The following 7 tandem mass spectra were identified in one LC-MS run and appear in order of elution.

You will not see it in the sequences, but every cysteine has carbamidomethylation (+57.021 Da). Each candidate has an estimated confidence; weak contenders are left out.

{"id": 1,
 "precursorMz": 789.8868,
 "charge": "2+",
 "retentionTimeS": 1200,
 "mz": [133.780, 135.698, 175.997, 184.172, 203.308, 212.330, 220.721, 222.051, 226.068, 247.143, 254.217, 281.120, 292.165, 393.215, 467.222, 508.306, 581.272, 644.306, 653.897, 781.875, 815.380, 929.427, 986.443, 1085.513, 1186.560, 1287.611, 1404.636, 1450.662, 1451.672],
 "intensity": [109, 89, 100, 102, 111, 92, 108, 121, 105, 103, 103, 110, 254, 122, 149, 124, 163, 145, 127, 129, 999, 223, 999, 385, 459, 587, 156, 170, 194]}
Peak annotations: 467.222 -> y3 | 581.272 -> y4 | 815.380 -> y6 | 929.427 -> y7 | 986.443 -> y8 | 1085.513 -> y9 | 1186.560 -> y10 | 1287.611 -> y11 | 644.306 -> y11 2+ | 1450.662 -> y12 | 292.165 -> b2 | 393.215 -> b3 | 1404.636 -> b12 | 1451.672 -> y12 isotope
Proposed peptide: KYTTVGNPHNYER (confident)
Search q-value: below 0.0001 | From protein: YD repeat protein (Fjoh_0606, A5FMC0) | Residues the ladder does not order: P8-H9, Y11-E12

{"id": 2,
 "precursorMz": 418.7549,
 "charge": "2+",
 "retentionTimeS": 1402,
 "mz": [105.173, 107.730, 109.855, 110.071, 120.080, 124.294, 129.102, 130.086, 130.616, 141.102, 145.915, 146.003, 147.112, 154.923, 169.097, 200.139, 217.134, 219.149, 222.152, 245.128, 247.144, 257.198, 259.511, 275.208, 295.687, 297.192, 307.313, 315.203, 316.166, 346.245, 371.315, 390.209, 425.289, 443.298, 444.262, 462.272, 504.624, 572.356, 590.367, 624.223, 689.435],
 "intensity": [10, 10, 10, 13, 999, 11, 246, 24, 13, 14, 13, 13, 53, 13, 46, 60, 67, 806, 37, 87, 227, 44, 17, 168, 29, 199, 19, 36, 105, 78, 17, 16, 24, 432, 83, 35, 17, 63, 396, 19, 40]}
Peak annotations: 147.112 -> y1 | 275.208 -> y2 | 346.245 -> y3 | 443.298 -> y4 | 222.152 -> y4 2+ | 590.367 -> y5 | 295.687 -> y5 2+ | 689.435 -> y6 | 247.144 -> b2 | 129.102 -> y1-H2O | 130.086 -> y1-NH3 | 257.198 -> y2-H2O | 425.289 -> y4-H2O | 219.149 -> a2 | 141.102 -> PA-CO internal | 169.097 -> PA internal | 200.139 -> AK internal | 217.134 -> FP-CO internal | 245.128 -> FP internal | 297.192 -> PAK internal | 316.166 -> FPA internal | 444.262 -> FPAK internal | 120.080 -> immonium F
Proposed peptide: FVFPAKK (confident)
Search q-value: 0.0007 | From protein: Hypothetical lipoprotein (Fjoh_1698, A5FJ83) | Residues the ladder does not order: none

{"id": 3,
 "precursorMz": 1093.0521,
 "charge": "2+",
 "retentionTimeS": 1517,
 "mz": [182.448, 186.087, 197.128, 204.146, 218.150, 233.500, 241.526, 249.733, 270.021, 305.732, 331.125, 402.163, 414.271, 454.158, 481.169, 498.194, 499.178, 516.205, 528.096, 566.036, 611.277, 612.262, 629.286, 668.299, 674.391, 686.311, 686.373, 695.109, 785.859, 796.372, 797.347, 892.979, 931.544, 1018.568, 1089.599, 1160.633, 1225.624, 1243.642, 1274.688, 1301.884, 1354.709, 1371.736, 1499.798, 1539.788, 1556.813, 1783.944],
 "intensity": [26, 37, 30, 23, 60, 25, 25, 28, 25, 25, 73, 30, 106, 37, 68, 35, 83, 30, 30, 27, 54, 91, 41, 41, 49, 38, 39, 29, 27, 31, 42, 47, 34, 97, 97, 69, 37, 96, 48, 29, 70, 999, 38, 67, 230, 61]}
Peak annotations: 218.150 -> y2 | 414.271 -> y4 | 674.391 -> y6 | 931.544 -> y8 | 1018.568 -> y9 | 1089.599 -> y10 | 1160.633 -> y11 | 1274.688 -> y12 | 1371.736 -> y13 | 686.373 -> y13 2+ | 1499.798 -> y14 | 1556.813 -> y15 | 1783.944 -> y18 | 331.125 -> b3 | 402.163 -> b4 | 516.205 -> b6 | 629.286 -> b7 | 686.311 -> b8 | 1354.709 -> y13-NH3 | 1539.788 -> y15-NH3 | 498.194 -> b6-H2O | 499.178 -> b6-NH3 | 611.277 -> b7-H2O | 612.262 -> b7-NH3 | 668.299 -> b8-H2O | 797.347 -> b9-NH3 | 186.087 -> NA internal | 197.128 -> PV internal
Proposed peptide: TDNAGGLGQPNAASTRPYPVAK (confident)
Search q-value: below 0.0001 | From protein: RagB/SusD domain protein (Fjoh_3881, A5FD24) | Residues the ladder does not order: T1-N3, T15-R16, P17-Y18, P19-V20, A21-K22

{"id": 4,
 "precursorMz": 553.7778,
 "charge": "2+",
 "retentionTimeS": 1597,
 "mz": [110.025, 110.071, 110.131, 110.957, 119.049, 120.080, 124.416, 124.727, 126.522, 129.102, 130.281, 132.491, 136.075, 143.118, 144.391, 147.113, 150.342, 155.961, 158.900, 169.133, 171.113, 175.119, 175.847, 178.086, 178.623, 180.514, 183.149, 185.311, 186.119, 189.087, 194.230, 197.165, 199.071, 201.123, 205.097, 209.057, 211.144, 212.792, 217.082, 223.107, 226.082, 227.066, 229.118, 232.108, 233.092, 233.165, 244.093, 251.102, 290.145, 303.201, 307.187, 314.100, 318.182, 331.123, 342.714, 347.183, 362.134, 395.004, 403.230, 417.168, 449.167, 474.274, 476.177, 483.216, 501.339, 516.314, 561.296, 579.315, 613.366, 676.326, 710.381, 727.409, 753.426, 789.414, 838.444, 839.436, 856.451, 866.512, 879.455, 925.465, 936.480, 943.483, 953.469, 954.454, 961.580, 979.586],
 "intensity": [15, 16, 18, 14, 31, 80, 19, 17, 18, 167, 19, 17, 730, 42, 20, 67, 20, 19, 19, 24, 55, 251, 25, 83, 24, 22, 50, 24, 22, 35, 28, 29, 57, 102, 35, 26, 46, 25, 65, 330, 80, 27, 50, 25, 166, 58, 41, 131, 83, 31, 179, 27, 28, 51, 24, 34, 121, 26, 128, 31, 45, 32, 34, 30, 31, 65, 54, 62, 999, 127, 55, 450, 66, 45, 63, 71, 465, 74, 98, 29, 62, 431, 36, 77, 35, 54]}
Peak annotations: 175.119 -> y1 | 290.145 -> y2 | 403.230 -> y3 | 516.314 -> y4 | 613.366 -> y5 | 307.187 -> y5 2+ | 727.409 -> y6 | 856.451 -> y7 | 943.483 -> y8 | 251.102 -> b2 | 710.381 -> y6-NH3 | 838.444 -> y7-H2O | 925.465 -> y8-H2O | 233.092 -> b2-H2O | 362.134 -> b3-H2O | 476.177 -> b4-H2O | 223.107 -> a2 | 183.149 -> PI-CO internal | 189.087 -> SE-CO internal | 199.071 -> SE-H2O internal | 201.123 -> ID-CO internal | 211.144 -> PI internal | 217.082 -> SE internal | 226.082 -> EN-H2O internal | 229.118 -> ID internal | 244.093 -> EN internal | 331.123 -> SEN internal | 136.075 -> immonium Y
Proposed peptide: YSENPIIDR (confident)
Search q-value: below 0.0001 | From protein: Glycosidase (Fjoh_2034, A5FI99) | Residues the ladder does not order: none
Likely co-fragmented peptide: VAFIDANQTK/2 at m/z 553.80, with 147.113 -> y1 | 171.113 -> b2 | 318.182 -> b3 | 561.296 -> y5 | 676.326 -> y6 | 789.414 -> y7 | 936.480 -> y8

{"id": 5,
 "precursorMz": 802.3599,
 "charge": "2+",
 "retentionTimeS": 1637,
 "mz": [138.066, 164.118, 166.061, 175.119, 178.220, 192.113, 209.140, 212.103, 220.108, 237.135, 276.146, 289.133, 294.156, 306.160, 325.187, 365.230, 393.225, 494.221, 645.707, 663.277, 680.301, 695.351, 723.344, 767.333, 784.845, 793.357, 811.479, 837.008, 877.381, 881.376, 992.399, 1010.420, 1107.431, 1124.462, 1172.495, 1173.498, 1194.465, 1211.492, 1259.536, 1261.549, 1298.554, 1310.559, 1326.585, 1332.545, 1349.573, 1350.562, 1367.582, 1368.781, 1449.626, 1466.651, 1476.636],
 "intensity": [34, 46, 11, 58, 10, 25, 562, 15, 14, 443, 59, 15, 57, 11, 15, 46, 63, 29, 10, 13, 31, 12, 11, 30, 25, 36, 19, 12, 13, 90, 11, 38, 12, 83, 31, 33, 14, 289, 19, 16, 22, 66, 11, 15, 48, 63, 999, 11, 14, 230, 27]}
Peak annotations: 175.119 -> y1 | 306.160 -> y2 | 494.221 -> y4 | 680.301 -> y5 | 767.333 -> y6 | 881.376 -> y7 | 1010.420 -> y8 | 1124.462 -> y9 | 1211.492 -> y10 | 1310.559 -> y11 | 1367.582 -> y12 | 1466.651 -> y13 | 237.135 -> b2 | 294.156 -> b3 | 393.225 -> b4 | 723.344 -> b7 | 1298.554 -> b12 | 289.133 -> y2-NH3 | 663.277 -> y5-NH3 | 992.399 -> y8-H2O | 1107.431 -> y9-NH3 | 1194.465 -> y10-NH3 | 1349.573 -> y12-H2O | 1350.562 -> y12-NH3 | 1449.626 -> y13-NH3 | 276.146 -> b3-H2O | 209.140 -> a2 | 365.230 -> a4 | 695.351 -> a7 | 793.357 -> precursor-H2O 2+
Proposed peptide: HVGVSNENSWGMMR (confident)
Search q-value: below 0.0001 | From protein: Protein tas (Fjoh_0830, A5FLP8) | Residues the ladder does not order: G11-M12

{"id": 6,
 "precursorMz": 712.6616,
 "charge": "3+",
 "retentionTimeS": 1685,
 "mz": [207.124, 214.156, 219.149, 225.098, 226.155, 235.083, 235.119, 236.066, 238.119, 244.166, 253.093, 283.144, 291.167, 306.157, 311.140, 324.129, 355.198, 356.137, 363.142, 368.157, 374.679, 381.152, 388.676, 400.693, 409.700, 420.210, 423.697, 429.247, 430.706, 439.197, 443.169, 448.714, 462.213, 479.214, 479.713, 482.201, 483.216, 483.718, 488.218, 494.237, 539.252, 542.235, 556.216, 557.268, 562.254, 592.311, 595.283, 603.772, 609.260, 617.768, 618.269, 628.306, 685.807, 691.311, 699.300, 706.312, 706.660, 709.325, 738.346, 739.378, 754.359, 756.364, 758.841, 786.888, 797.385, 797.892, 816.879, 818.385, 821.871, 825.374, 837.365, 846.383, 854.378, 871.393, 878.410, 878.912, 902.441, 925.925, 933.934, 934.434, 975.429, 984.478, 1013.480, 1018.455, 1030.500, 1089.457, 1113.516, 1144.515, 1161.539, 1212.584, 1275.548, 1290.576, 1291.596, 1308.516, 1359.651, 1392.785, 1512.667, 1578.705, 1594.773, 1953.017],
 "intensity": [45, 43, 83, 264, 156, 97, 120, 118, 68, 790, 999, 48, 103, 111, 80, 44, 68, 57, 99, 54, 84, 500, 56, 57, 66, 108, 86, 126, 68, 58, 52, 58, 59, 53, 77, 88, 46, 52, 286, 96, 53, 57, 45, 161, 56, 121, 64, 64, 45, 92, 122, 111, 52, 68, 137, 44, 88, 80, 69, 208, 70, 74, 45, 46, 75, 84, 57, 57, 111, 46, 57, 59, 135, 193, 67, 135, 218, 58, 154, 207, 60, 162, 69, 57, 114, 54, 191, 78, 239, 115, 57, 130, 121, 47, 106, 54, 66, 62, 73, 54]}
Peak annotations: 244.166 -> y2 | 429.247 -> y4 | 592.311 -> y5 | 739.378 -> y6 | 902.441 -> y7 | 1030.500 -> y8 | 1161.539 -> y9 | 1290.576 -> y10 | 821.871 -> y14 2+ | 878.410 -> y15 2+ | 253.093 -> b2 | 381.152 -> b3 | 494.237 -> b4 | 709.325 -> b7 | 846.383 -> b8 | 423.697 -> b8 2+ | 975.429 -> b9 | 488.218 -> b9 2+ | 617.768 -> b11 2+ | 699.300 -> b12 2+ | 226.155 -> y2-H2O | 355.198 -> y3-NH3 | 1013.480 -> y8-NH3 | 1144.515 -> y9-NH3 | 933.934 -> y16-NH3 2+ | 235.083 -> b2-H2O | 363.142 -> b3-H2O | 691.311 -> b7-H2O | 479.214 -> b9-H2O 2+ | 609.260 -> b11-NH3 2+ | 225.098 -> a2 | 706.660 -> precursor-H2O 3+ | 283.144 -> YF-CO internal | 311.140 -> YF internal | 324.129 -> GHE internal | 439.197 -> QYF internal | 618.269 -> b11 2+ isotope | 878.912 -> y15 2+ isotope | 934.434 -> y16-NH3 2+ isotope
Proposed peptide: DHQIGTGHEMQYFYGQPK (confident)
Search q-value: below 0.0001 | From protein: YD repeat protein (Fjoh_0606, A5FMC0) | Residues the ladder does not order: D1-H2, G5-G7, G15-Q16, P17-K18

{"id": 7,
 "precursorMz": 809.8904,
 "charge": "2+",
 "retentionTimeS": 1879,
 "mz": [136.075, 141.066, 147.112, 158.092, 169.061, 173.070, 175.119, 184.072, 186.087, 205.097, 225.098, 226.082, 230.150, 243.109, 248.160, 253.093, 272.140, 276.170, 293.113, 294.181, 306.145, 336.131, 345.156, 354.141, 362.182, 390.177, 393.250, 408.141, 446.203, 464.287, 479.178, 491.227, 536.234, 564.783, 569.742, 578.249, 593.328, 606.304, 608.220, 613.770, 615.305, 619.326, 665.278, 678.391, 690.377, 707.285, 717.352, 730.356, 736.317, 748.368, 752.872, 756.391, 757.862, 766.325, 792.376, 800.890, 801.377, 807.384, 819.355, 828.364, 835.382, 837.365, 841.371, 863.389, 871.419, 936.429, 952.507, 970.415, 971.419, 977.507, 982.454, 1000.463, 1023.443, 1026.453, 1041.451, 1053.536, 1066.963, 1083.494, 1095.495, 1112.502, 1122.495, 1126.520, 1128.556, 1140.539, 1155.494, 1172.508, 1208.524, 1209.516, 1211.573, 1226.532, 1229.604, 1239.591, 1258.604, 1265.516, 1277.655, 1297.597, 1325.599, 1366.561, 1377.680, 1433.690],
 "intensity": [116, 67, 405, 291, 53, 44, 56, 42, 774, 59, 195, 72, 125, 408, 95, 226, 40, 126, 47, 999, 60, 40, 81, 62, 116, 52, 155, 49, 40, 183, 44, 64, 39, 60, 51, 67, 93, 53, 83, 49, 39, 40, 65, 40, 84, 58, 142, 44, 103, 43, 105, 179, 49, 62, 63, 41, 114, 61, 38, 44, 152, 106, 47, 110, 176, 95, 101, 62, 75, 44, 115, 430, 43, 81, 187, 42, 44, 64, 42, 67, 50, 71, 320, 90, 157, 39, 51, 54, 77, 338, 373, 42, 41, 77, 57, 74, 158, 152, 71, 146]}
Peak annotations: 147.112 -> y1 | 294.181 -> y2 | 393.250 -> y3 | 464.287 -> y4 | 593.328 -> y5 | 756.391 -> y6 | 871.419 -> y7 | 1000.463 -> y8 | 1128.556 -> y9 | 564.783 -> y9 2+ | 1229.604 -> y10 | 615.305 -> y10 2+ | 1433.690 -> y12 | 717.352 -> y12 2+ | 752.872 -> y13 2+ | 186.087 -> b2 | 243.109 -> b3 | 390.177 -> b4 | 491.227 -> b5 | 748.368 -> b7 | 863.389 -> b8 | 1026.453 -> b9 | 1155.494 -> b10 | 578.249 -> b10 2+ | 1226.532 -> b11 | 613.770 -> b11 2+ | 1325.599 -> b12 | 276.170 -> y2-H2O | 982.454 -> y8-H2O | 606.304 -> y10-H2O 2+ | 169.061 -> b2-NH3 | 225.098 -> b3-H2O | 226.082 -> b3-NH3 | 730.356 -> b7-H2O | 569.742 -> b10-NH3 2+ | 1208.524 -> b11-H2O | 1209.516 -> b11-NH3 | 158.092 -> a2 | 362.182 -> a4 | 1297.597 -> a12 | 800.890 -> precursor-H2O 2+ | 801.377 -> precursor-NH3 2+ | 205.097 -> GF internal | 230.150 -> TK internal | 293.113 -> YE internal | 306.145 -> GFT internal | 408.141 -> EDY internal | 479.178 -> DYEA internal | 536.234 -> KEDY internal | 136.075 -> immonium Y
Proposed peptide: NAGFTKEDYEAVFK (confident)
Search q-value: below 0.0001 | From protein: Agmatine deiminase (Fjoh_3413, A5FED9) | Residues the ladder does not order: none

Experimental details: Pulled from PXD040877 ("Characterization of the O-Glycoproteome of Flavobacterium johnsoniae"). Sample organism: Flavobacterium johnsoniae UW101. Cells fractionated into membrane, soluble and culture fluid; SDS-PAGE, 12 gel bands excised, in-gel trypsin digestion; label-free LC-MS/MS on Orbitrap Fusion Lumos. Sample details: strain: UW101; extract: SDS-PAGE gel bands, trypsin digest. Proteolysis was carried out with trypsin. Data acquired on Orbitrap Fusion Lumos.